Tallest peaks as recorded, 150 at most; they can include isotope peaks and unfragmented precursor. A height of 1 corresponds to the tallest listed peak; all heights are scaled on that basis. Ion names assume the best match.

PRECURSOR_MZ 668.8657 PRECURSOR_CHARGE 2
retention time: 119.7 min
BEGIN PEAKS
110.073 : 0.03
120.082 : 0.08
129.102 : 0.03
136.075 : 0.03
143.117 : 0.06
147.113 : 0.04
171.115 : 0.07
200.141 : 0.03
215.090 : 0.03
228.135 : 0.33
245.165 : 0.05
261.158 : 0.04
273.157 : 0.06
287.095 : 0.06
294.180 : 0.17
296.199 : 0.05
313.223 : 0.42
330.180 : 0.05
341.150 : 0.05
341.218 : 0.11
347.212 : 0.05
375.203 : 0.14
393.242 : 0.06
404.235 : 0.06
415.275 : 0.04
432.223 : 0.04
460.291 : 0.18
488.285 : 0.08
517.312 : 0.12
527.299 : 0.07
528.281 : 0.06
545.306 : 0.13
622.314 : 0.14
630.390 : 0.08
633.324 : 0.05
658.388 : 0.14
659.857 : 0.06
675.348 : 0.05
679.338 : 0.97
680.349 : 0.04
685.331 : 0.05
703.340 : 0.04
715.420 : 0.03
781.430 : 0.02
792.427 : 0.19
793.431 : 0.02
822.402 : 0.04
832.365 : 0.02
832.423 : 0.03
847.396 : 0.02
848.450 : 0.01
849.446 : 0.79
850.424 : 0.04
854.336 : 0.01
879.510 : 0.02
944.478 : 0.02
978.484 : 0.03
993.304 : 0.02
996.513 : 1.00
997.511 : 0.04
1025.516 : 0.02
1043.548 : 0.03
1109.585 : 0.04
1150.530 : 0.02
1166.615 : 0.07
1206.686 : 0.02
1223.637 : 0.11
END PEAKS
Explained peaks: y1 = 147.113, y2 = 294.180, y3 = 393.242, y6 = 622.314, y7 = 679.338, y8 = 792.427, y9 = 849.446, y10 = 996.513, y11 = 1109.585, y12 = 1166.615, y13 = 1223.637, b2 = 171.115, b3 = 228.135, b4 = 341.218, b5 = 488.285, b6 = 545.306, b7 = 658.388, b8 = 715.420, b11 = 944.478, b12 = 1043.548, y1-H2O = 129.102, y9-NH3 = 832.423, y10-H2O = 978.484, b6-H2O = 527.299, a2 = 143.117, a3 = 200.141, a4 = 313.223, a5 = 460.291, a6 = 517.312, parent-H2O++ = 659.857, int(IF) = 261.158, int(GGGD) = 287.095, int(GGIF) = 375.203, F immonium = 120.082, y8 M+1 = 793.431, y10 M+1 = 997.511
Likeliest peptide: LGGIFGIGGGDVFK, 99%
PTMs: none | Precursor mass error: -1.4 ppm | Explained intensity: 84% | Bonds covered: 11 of 13

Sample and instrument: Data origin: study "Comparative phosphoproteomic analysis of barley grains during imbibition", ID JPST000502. Experimental condition: organism: Hordeum vulgare; strain: Golden Promise; material: embryo; extract: phosphopeptide enrichment (HAMMOC, titania). Enzyme used for proteolysis: trypsin. Instrument = TripleTOF 5600.